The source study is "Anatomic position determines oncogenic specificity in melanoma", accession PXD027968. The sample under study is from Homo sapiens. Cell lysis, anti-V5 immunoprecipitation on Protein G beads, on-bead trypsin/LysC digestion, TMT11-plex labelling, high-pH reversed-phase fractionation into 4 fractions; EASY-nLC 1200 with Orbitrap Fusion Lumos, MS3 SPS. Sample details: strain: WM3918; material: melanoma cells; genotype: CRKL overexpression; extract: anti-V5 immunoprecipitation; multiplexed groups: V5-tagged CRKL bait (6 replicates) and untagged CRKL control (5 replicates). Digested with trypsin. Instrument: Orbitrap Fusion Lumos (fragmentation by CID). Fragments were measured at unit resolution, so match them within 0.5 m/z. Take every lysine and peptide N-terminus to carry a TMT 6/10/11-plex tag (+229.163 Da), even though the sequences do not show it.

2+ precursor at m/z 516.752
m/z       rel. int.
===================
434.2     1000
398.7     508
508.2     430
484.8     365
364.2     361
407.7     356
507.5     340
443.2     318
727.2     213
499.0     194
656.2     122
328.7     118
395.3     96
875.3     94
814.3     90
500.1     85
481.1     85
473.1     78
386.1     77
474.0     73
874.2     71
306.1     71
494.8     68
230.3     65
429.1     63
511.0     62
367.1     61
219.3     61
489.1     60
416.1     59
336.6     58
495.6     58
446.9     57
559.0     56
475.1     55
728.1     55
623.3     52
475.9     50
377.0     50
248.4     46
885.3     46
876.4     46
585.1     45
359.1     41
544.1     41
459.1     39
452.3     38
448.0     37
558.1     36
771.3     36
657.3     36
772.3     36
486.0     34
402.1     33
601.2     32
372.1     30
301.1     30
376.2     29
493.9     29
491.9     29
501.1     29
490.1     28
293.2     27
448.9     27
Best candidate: HM[Oxidation]AAASAE
Certainty: confident
PTMs: oxidation on M2
Elemental formula: C39[13C]4H70N11[15N]O15S
Monoisotopic mass: 1031.4909 Da
Cleavages seen: 6 of 7
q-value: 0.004
Protein match: Ribosome-binding protein 1 (RRBP1, Q9P2E9)
Location: 1208-1215
Precursor neutral mass: 1031.489 Da
Residues whose order the peaks leave open: M2-A3
Labelled peaks:
y3 306.1
b4++ 328.7
y4-H2O 359.1
b5++ 364.2
b1 367.1
y4 377.0
b6++ 407.7
b7++ 443.2
precursor-H2O++ 507.5
b3 585.1
b4 656.2
b4 isotope 657.3
b5 727.2
b5 isotope 728.1
b6 814.3
b7 885.3